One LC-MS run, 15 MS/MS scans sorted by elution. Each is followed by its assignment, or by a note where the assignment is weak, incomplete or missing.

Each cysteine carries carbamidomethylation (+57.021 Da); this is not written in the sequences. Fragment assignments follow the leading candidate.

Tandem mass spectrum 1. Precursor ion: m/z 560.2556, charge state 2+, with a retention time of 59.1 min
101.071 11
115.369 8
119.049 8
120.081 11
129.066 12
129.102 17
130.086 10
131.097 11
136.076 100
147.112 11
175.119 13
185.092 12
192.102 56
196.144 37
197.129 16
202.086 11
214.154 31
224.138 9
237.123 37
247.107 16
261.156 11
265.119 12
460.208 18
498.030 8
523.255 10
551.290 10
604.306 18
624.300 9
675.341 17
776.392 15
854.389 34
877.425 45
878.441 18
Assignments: 136.076 imm Y, 237.123 a2, 854.389 y7, 129.102 y1-H2O, 247.107 b2-H2O, 265.119 b2, 147.112 y1, 120.081 imm F, 261.156 y2, 523.255 y4, 130.086 y1-NH3, 624.300 y5
Peptide call: YTTETDFNK selected as M+1 (99%)

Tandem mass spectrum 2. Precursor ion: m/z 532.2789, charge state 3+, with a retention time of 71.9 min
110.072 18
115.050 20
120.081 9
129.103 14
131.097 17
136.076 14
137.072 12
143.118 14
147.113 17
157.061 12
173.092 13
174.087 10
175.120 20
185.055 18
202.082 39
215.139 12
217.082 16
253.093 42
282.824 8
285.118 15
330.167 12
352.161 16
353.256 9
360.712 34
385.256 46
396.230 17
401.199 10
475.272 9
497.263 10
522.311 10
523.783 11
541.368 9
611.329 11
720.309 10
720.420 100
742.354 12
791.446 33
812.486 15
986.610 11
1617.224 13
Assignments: 720.420 y6, 385.256 y3, 202.082 b2, 360.712 y6++, 791.446 y7, 175.120 y1, 110.072 imm H, 185.055 b2-NH3, 396.230 y7++, 217.082 internal TD, 285.118 b3-H2O, 173.092 internal TA, 330.167 internal TDL, 611.329 y11++, 522.311 y4, 174.087 a2
Peptide call: SNTATTDLAPTHPIR (99%)

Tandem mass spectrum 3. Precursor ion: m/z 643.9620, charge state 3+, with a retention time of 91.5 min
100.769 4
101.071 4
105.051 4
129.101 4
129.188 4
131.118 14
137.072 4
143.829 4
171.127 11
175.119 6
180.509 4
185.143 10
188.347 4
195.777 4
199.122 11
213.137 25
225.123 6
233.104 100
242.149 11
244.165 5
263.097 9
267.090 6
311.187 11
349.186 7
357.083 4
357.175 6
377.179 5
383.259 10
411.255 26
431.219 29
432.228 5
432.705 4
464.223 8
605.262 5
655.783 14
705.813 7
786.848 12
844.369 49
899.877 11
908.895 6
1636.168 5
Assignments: 844.369 y14++, 655.783 y11++, 786.848 y13++, 242.149 b2, 899.877 y15-NH3++, 464.223 y4, 175.119 y1, 357.175 b3, 225.123 b2-NH3, 605.262 y10++, 432.705 y7++, 101.071 imm Q
Peptide call: LQDYVTESEREDMSAR selected as M+1 (90%)

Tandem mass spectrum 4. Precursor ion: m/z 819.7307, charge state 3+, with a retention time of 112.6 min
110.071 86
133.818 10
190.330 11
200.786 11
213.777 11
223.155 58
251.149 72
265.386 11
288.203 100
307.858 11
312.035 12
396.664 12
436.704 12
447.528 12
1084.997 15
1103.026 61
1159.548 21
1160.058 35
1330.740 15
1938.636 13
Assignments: 288.203 y2, 110.071 imm H, 251.149 b2, 1103.026 y19++, 223.155 a2, 1160.058 y20++ 13C, 1159.548 y20++
Peptide call: HLSDVNSQLEGERDTEELDLR selected as M+2 (60%)

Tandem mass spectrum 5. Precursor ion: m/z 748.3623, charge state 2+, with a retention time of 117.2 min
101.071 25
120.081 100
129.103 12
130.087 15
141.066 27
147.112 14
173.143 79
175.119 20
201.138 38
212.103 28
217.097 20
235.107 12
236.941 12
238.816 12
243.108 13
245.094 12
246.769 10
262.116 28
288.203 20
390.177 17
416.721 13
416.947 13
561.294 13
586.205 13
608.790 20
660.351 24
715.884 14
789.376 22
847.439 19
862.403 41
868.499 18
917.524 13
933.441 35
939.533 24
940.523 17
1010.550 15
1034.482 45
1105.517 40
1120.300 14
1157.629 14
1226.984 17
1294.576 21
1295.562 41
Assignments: 120.081 imm F, 1034.482 y9, 862.403 y7, 1105.517 y10, 933.441 y8, 262.116 b2, 101.071 imm Q, 660.351 y5, 175.119 y1, 288.203 y2, 608.790 y11-NH3++, 390.177 b3, 245.094 b2-NH3
Peptide call: FNQATASDGWELR selected as M+1 (90%)

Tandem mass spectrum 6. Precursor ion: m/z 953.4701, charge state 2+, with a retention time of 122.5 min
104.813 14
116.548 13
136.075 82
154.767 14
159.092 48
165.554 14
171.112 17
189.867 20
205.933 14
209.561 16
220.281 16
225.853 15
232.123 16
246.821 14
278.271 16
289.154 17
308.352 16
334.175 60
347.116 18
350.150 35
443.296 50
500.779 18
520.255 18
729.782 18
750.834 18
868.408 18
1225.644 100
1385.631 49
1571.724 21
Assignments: 1225.644 y11, 136.075 imm Y, 334.175 b3, 443.296 y4, 159.092 imm W, 350.150 internal YW, 347.116 internal WC, 520.255 b4, 171.112 b2
Peptide call: AVYWCPELQAEDPAKK selected as M+1 (90%)

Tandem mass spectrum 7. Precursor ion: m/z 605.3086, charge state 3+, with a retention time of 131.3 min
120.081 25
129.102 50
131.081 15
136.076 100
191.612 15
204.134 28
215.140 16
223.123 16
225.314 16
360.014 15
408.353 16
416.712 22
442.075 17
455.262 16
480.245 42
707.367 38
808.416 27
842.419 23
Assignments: 136.076 imm Y, 129.102 y1-H2O, 480.245 y4, 707.367 y7, 204.134 y2, 808.416 y8, 120.081 imm F, 842.419 b7, 215.140 a2
Peptide call: ELKLENDYTGAVFEGK selected as M+1 (90%)

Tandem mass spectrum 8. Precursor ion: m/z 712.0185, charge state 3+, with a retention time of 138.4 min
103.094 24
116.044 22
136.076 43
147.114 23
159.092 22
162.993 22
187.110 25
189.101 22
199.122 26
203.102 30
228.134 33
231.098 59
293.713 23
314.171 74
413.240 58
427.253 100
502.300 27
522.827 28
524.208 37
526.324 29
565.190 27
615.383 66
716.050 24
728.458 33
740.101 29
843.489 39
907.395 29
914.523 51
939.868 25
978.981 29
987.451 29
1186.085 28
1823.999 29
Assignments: 615.383 y5, 231.098 b2, 413.240 y7-H2O++, 914.523 y8, 843.489 y7, 524.208 b9++, 728.458 y6, 203.102 a2, 502.300 y4, 147.114 y1
Peptide call: TEEKDEEADATADLLQNLK selected as M+1 (90%)

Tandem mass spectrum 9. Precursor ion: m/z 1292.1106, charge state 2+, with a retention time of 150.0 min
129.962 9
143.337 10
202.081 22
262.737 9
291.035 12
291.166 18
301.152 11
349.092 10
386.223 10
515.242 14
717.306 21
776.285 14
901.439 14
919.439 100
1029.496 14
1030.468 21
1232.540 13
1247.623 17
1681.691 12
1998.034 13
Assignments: 919.439 y9, 202.081 b2, 1030.468 y10-NH3, 717.306 b7, 291.166 y3, 1247.623 y12, 1029.496 y10-H2O, 901.439 b9, 301.152 b3
Peptide call: SNVETGEIAGTFESIQPSDTDLGSK selected as M+1 (90%)

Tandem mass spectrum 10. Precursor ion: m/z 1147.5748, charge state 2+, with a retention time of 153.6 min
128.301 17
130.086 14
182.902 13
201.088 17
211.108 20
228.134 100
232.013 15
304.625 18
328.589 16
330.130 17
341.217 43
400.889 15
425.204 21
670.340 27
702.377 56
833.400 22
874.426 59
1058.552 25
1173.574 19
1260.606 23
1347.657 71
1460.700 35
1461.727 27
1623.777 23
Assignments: 228.134 b2, 874.426 y9, 702.377 y7, 341.217 b3, 670.340 b6, 1058.552 y11, 1623.777 y16, 1260.606 y13, 833.400 b7, 211.108 b2-NH3, 1173.574 y12, 201.088 internal AE, 330.130 internal AEE, 130.086 y1-NH3
Peptide call: VQLAEEYLSSDALGDANADAIK selected as M+1 (90%)

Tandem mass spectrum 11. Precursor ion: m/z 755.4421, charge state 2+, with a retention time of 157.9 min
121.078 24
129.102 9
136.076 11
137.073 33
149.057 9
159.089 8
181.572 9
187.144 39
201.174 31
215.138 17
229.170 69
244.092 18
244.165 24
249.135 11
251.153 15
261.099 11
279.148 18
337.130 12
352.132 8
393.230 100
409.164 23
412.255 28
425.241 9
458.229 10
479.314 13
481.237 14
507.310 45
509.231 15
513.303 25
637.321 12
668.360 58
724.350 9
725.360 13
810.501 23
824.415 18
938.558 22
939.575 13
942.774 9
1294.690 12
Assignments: 187.144 a2, 412.255 y4, 513.303 y5, 244.165 y2, 810.501 y8, 938.558 y9, 215.138 b2, 458.229 b4, 129.102 y1-H2O
Peptide call: TLNELQALLTPAPK selected as M+1 (99%)

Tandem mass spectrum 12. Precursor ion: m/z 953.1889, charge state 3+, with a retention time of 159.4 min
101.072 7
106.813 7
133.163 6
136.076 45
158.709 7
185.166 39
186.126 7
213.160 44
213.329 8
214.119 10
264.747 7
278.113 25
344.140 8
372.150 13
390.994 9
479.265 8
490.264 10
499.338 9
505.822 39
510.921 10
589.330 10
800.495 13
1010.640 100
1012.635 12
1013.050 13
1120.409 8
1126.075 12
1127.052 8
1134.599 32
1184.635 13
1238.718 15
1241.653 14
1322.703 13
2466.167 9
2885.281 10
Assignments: 1010.640 y9, 136.076 imm Y, 213.160 b2, 185.166 a2, 505.822 y9++, 1134.599 y20++, 278.113 internal YN, 800.495 y7, 1013.050 y18++, 372.150 internal NEQ, 1322.703 y23++, 1126.075 y20-NH3++, 490.264 b4, 214.119 internal NV, 589.330 b5, 499.338 y4, 101.072 imm Q
Peptide call: VLYNVNEQISTEDIDIPLTTVRPVK selected as M+1 (85%)

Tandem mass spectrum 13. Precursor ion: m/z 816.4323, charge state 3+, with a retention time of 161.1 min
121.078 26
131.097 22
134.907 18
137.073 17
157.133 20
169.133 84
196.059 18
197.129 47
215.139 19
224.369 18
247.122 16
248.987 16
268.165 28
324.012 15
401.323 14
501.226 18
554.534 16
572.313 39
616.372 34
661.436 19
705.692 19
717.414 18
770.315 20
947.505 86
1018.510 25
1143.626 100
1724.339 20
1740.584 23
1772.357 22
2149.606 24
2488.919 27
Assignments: 1143.626 y11, 947.505 y9, 572.313 y11++, 616.372 y6, 268.165 b3-H2O, 1018.510 b11, 157.133 a2, 717.414 y7
Peptide call: ALTAAGEAFSVGDLPVTETPVATTK selected as M+1 (60%)

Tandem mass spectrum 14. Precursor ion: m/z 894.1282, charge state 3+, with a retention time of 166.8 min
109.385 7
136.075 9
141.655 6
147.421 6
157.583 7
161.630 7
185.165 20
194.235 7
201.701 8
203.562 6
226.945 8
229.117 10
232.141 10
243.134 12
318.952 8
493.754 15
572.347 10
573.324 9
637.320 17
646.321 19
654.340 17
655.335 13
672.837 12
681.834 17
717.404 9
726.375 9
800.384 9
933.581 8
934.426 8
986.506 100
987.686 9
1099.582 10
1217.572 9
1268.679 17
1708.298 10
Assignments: 986.506 y9, 646.321 b13-H2O++, 654.340 b6, 681.834 b14-H2O++, 637.320 b6-NH3, 493.754 y9++, 655.335 b13++, 243.134 internal EL, 1099.582 y10, 232.141 y2, 726.375 b15++, 717.404 y6
Peptide call: HLGQFAPLGGETTAAELPGDWVSIGR selected as M+1 (90%)

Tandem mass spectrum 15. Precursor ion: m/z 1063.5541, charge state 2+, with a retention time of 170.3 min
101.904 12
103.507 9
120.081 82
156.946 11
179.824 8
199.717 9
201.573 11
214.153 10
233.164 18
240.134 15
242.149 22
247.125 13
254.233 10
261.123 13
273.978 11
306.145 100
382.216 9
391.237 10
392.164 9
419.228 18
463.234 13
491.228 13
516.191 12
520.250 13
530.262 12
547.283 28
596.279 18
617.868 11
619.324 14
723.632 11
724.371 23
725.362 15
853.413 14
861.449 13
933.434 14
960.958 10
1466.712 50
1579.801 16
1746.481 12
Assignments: 306.145 b3, 120.081 imm F, 1466.712 y14, 547.283 b5, 724.371 y6, 242.149 internal IQ, 419.228 b4, 596.279 y5, 1579.801 y15, 853.413 y7, 530.262 b5-NH3, 214.153 internal IQ-CO, 391.237 a4, 392.164 internal PMY
Peptide call: TGFIQIGTDGGLLEKPMYVS (90%)

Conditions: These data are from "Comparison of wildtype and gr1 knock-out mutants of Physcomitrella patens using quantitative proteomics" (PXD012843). Species of origin: Physcomitrium patens. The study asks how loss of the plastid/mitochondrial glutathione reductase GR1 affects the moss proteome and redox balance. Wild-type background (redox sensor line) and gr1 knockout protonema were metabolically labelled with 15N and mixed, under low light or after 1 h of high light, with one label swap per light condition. Digested with trypsin. Recorded with HCD fragmentation (instrument: Q Exactive).